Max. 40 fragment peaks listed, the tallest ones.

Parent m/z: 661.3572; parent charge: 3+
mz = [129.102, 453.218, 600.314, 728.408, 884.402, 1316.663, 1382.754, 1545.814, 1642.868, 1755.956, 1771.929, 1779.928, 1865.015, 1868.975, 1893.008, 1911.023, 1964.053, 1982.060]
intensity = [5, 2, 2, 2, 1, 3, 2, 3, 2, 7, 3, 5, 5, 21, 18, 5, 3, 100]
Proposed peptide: LPQSRFSYFKKYPIHA
Match probability: 90%
Modifications: none | Elemental formula: C96H140N24O22 | Calculated mass: 1981.0574 Da | Share of listed intensity explained: 87% | Backbone bonds with an ion: 8 of 15 | Protein's organism: Bos taurus | Precursor neutral mass: 1981.050 Da
Interpreted peaks: y5 (600.314), y6 (728.408), y14 (1771.929), y15 (1868.975), b11 (1382.754), b12 (1545.814), b13 (1642.868), b14 (1755.956), b15 (1893.008), a15 (1865.015), parent (1982.060)

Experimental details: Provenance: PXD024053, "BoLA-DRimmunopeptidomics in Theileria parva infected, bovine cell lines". The origin of the sample is Bos taurus. No enzymatic digestion preceded the measurement of these peptides.